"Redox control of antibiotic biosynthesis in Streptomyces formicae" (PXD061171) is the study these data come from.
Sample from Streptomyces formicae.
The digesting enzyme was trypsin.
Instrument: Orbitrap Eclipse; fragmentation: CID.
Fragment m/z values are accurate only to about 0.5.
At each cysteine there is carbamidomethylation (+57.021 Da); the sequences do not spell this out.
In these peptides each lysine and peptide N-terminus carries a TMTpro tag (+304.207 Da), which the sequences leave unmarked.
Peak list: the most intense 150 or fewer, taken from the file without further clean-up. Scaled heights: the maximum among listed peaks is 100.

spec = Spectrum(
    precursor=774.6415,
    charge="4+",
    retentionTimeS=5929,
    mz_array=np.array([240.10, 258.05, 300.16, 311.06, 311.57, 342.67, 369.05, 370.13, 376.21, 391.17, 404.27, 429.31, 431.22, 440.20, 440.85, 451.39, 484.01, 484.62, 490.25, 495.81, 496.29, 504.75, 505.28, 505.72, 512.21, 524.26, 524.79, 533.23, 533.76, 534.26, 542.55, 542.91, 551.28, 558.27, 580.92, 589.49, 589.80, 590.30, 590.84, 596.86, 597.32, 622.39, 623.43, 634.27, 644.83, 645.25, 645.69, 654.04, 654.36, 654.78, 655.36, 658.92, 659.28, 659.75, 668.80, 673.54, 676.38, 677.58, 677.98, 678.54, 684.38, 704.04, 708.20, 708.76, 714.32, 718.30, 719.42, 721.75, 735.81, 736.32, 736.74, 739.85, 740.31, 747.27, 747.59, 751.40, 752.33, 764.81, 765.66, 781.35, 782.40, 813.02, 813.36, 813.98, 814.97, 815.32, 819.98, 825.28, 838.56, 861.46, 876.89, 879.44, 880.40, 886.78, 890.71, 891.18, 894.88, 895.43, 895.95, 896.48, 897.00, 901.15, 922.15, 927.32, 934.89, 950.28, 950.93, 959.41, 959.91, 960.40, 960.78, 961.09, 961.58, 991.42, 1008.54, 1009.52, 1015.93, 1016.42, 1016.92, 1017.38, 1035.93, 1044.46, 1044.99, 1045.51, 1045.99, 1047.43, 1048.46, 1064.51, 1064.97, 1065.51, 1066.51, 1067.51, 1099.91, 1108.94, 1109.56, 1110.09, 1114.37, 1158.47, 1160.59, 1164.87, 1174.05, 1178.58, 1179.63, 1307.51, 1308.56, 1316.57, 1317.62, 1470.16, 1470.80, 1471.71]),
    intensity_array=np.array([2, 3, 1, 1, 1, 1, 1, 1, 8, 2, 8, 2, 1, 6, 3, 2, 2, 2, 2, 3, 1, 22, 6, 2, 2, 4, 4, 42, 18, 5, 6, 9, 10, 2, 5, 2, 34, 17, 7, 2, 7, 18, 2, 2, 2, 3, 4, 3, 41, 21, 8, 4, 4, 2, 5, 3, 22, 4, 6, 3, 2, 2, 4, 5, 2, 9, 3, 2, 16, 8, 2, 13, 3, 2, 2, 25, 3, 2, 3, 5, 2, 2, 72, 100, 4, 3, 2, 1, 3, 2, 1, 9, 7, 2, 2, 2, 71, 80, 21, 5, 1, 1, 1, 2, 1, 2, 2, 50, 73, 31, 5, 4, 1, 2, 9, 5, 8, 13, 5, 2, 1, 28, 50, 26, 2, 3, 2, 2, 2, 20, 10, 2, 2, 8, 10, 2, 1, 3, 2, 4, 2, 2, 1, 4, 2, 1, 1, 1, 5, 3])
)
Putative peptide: VFAEQEGLEYPLVSDFWPHGEVSR
Chance of being right: 0.99
PTMs: only the fixed ones
Molecular formula: C137[13C]7H208N32[15N]2O42
Intensity explained: 44%
Cleavages seen: 12 of 23
Protein match: Alkyl hydroperoxide reductase E (KY5_2445c, A0A291Q7J0)
Identified fragments:
684.38	y6
781.35	y7
813.36	y14^2+
542.91	y14^3+
895.43	y15^2+
959.91	y16^2+
1016.42	y17^2+
1044.99	y18^2+
739.85	y19^3+
404.27	b1
551.28	b2
622.39	b3
751.40	b4
879.44	b5
1008.54	b6
1065.51	b7
1178.58	b8
589.80	b8^2+
1307.51	b9
654.36	b9^2+
1470.80	b10
735.81	b10^2+
1160.59	b8-H2O
533.23	b2-H2O or b7^2+
623.43	b3 M+1
752.33	b4 M+1
782.40	y7 M+1
1009.52	b6 M+1
1066.51	b7 M+1
1179.63	b8 M+1
1308.56	b9 M+1
1471.71	b10 M+1